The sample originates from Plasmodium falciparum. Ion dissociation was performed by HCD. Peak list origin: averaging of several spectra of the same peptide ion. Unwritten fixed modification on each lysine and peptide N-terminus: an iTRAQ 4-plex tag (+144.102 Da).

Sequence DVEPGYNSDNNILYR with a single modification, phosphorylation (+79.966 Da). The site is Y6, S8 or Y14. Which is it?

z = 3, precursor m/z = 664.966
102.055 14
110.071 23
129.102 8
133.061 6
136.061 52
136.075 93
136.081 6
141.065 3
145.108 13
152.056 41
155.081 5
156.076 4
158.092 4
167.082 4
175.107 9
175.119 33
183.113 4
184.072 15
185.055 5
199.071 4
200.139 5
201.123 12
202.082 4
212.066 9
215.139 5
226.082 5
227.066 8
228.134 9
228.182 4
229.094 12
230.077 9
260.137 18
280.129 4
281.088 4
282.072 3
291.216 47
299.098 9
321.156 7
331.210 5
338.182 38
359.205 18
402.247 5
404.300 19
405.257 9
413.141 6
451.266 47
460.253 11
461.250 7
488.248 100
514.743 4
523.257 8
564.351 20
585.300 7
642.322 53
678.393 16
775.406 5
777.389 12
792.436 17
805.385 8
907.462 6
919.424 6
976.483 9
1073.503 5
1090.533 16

The assignment to S8 agrees with b6 at 805.385 and b7 at 919.424, while the assignment to Y6 does not. The evidence from y2 at 338.182, y3 at 451.266 and y4 at 564.351 fits S8 and not Y14. Site: S8. Peptide: DVEPGYNS(ph)DNNILYR.

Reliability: 0.99
Fragment assignments:
mz,ion
102.055,E immonium
136.075,Y immonium
145.108,tag ion
155.081,int. PG
158.092,y1-NH3
175.119,y1
200.139,int. NI-CO
202.082,int. DN-CO
228.134,int. NI
229.094,int. NN
230.077,int. DN
260.137,b1
321.156,y2-NH3
331.210,a2
338.182,y2
359.205,b2
451.266,y3
460.253,a3
488.248,b3
564.351,y4
585.300,b4
642.322,b5
678.393,y5
775.406,y6-NH3
777.389,a6
792.436,y6
805.385,b6
907.462,y7
919.424,b7
976.483,y8-H3PO4
1090.533,y9-H3PO4